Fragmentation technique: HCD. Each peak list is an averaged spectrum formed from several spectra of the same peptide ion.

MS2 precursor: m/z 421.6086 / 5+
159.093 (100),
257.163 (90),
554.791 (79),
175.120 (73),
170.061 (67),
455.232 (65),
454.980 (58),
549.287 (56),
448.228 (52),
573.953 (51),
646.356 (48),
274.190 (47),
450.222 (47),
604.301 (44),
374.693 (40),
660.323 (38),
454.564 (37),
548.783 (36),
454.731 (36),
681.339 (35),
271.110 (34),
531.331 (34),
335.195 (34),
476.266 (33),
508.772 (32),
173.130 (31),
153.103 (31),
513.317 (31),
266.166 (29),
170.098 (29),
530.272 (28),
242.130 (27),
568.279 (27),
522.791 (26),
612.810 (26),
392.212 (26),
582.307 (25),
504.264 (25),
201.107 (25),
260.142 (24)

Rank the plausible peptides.
1. WTPMNLHQAQNHDEKVR (very strong, 99%)

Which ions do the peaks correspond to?
imm W 159.093, y1 175.120, y2-NH3 257.163, a2 260.142, y4^2 266.166, y2 274.190, y6^2 392.212, y11^3 454.564, y8-H2O^2 504.264, y4-H2O 513.317, y13^3 530.272, y4 531.331, y9^2 548.783, y14^3 573.953, y10^2 612.810, y5 646.356, y11^2 681.339

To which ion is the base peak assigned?
m/z 159.093 represents imm W, namely the immonium ion of tryptophan.

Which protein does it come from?
HTH-type transcriptional regulator UlaR (ulaR, P0A9W0), residues 66 to 82.